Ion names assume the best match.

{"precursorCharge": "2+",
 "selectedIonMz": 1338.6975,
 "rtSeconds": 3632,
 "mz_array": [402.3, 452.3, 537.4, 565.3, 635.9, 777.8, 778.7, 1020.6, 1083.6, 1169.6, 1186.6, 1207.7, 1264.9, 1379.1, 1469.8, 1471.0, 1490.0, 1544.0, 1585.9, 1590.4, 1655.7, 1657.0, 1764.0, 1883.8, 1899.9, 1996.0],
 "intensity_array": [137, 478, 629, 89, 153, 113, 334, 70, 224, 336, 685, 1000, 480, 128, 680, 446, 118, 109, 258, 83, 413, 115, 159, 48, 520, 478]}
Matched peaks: y3 402.3, b1 452.3, a2 537.4, b2 565.3, b4 777.8, y10-NH3 1169.6, y10 1186.6, b8 1207.7, b9 1264.9, y13 1469.8, y13 isotope 1471.0, y15 1655.7, y17 1899.9, b16-NH3 or y18-NH3 1996.0
Best match: [+304.2054]-FLVLDEADGLLSQGYSDFINR (90%)
Mass error: +2.1 ppm | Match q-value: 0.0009 | Order not fixed by the main ion series: V3-L4, D5-E6, A7-D8, S12-F18, I19-R21

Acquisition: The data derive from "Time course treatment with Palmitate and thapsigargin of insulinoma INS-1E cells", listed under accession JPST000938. Derived from Rattus rattus. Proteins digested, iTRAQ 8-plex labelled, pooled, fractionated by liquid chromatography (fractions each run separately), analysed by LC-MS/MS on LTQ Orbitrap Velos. The sample: material: INS-1E insulinoma cells; strain: INS-1E. The digesting enzyme was trypsin. Mass spectrometer: LTQ Orbitrap Velos. Fragmentation method: CID. Fragment m/z values are accurate only to about 0.5.